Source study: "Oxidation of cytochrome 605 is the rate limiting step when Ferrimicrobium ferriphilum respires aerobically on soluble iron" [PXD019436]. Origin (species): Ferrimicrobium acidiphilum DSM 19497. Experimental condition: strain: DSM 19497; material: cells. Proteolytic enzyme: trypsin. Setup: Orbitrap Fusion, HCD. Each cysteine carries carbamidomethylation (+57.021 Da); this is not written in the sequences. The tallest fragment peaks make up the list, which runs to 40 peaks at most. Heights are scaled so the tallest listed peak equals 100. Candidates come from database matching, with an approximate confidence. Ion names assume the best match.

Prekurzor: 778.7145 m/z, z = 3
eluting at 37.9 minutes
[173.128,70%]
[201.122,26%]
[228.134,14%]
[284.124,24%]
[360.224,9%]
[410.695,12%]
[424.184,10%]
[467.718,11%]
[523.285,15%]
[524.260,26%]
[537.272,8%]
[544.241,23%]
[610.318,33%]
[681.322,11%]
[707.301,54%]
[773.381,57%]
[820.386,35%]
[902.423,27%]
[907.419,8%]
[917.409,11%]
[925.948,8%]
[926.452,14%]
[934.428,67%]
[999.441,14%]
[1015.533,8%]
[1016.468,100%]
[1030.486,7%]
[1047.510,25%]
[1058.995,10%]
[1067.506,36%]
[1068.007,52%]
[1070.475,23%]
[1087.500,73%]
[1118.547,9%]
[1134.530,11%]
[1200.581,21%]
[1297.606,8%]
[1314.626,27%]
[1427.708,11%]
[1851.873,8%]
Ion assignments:
360.22 → y3 +NVK
523.29 → y4 +Y
610.32 → y5 +S
773.38 → y6 +Y
902.42 → y7 +E
1016.47 → y8 +N
1087.50 → y9 +A
1200.58 → y10 +L
1314.63 → y11 +N
1427.71 → y12 +L
925.95 → y15(2+) +PYY
1067.51 → y18(2+) +PAD
201.12 → b2 +TV
907.42 → b8
999.44 → y8-NH3
1070.48 → y9-NH3
1297.61 → y11-NH3
1059.00 → y18-NH3(2+)
173.13 → a2
228.13 → int(LN)
284.12 → int(PAD)
424.18 → int(PYY)
537.27 → int(PYYL)
544.24 → int(PADPY)
707.30 → int(PADPYY)
926.45 → y15(2+) M+1
1068.01 → y18(2+) M+1
First choice: TVPADPYYLNLANEYSYNVK
Confidence: confident
Other candidates: none found
Chemical formula: C108H156N24O34; Bonds covered: 12 of 19; Species: Ferrimicrobium acidiphilum; Termini: one end was not made by the enzyme; Order taken from the database: T1-V2, P3-D5, P6-Y8, N18-K20